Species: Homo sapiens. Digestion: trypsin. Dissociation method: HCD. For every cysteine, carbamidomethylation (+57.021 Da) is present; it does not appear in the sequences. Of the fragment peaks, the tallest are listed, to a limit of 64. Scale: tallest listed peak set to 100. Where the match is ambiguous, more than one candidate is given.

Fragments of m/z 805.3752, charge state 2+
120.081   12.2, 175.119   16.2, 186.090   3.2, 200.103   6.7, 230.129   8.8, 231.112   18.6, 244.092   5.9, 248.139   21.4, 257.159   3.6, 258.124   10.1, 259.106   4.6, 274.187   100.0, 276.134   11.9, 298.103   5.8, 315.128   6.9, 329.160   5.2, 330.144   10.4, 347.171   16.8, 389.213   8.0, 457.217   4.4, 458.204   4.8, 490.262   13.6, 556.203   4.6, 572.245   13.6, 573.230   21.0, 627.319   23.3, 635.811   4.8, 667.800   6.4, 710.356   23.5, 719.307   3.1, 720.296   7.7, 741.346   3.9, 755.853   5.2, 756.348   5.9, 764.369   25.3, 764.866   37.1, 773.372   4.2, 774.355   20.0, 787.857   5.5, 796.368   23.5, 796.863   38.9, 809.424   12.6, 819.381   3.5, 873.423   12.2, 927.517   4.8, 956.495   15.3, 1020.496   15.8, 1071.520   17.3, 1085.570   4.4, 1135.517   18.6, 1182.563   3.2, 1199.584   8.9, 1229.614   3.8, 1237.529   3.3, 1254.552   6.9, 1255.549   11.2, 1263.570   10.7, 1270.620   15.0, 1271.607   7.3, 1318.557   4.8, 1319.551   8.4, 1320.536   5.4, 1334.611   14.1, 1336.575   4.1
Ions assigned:
- 120.081: immonium F
- 175.119: y1
- 200.103: int(AQ)
- 244.092: int(QD)
- 248.139: a2
- 257.159: y2-NH3
- 258.124: b2-H2O
- 259.106: b2-NH3
- 274.187: y2
- 276.134: b2
- 315.128: int(AQD)
- 329.160: b3-H2O
- 330.144: b3-NH3
- 347.171: b3
- 389.213: y3
- 457.217: b4-H2O
- 458.204: b4-NH3
- 490.262: y4
- 572.245: b5-H2O
- 573.230: b5-NH3
- 627.319: y5
- 710.356: y6-CH4SO
- 719.307: b6-H2O
- 720.296: b6-NH3
- 741.346: y12^2+
- 756.348: y6-H2O
- 773.372: precursor-CH4SO^2+
- 774.355: y6
- 796.368: precursor-H2O^2+
- 796.863: precursor-NH3^2+
- 809.424: y7-CH4SO
- 873.423: y7
- 956.495: y8-CH4SO
- 1020.496: y8
- 1071.520: y9-CH4SO
- 1135.517: y9
- 1199.584: y10-CH4SO
- 1263.570: y10
- 1270.620: y11-CH4SO
- 1318.557: b11-H2O
- 1334.611: y11
Shortlist:
1. QFAQDFVM(ox)HTDVR | 99%
Modifications: oxidation on M8 | Elemental formula: C70H104N20O22S | Mass error: +0.2 ppm | Explained intensity: 76% | Bonds covered: 12 of 12 | Protein's organism: Homo sapiens | Measured neutral mass: 1608.736 Da | Order taken from the database: none